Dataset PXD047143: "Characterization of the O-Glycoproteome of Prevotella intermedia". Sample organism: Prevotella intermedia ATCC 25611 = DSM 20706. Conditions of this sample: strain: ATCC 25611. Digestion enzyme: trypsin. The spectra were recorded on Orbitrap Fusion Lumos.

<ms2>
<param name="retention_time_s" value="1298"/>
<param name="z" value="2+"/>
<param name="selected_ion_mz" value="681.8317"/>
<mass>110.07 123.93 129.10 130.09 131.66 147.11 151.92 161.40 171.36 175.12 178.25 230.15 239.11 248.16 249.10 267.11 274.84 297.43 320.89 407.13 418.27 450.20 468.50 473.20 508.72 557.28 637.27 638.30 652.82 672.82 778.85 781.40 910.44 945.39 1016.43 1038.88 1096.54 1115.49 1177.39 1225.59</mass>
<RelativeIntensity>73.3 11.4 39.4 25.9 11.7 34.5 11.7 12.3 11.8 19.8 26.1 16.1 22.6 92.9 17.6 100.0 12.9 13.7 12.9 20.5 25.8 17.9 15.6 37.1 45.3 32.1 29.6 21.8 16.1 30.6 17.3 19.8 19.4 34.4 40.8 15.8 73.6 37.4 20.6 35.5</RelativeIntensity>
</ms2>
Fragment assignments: 110.07 [imm(H)], 129.10 [y1-18], 130.09 [y1-17], 147.11 [y1], 230.15 [y2-18], 239.11 [a2], 248.16 [y2], 249.10 [b2-18], 267.11 [b2], 418.27 [y4], 473.20 [b7(2+)], 508.72 [b8(2+)], 672.82 [prec-18(2+)], 781.40 [y7], 910.44 [y8], 945.39 [b7], 1016.43 [b8], 1096.54 [y9], 1115.49 [b9], 1225.59 [y10]
Best hit: HEK[Carboxymethyl]ETFDAVTK (leaning)
Neutral mass: 1361.649 Da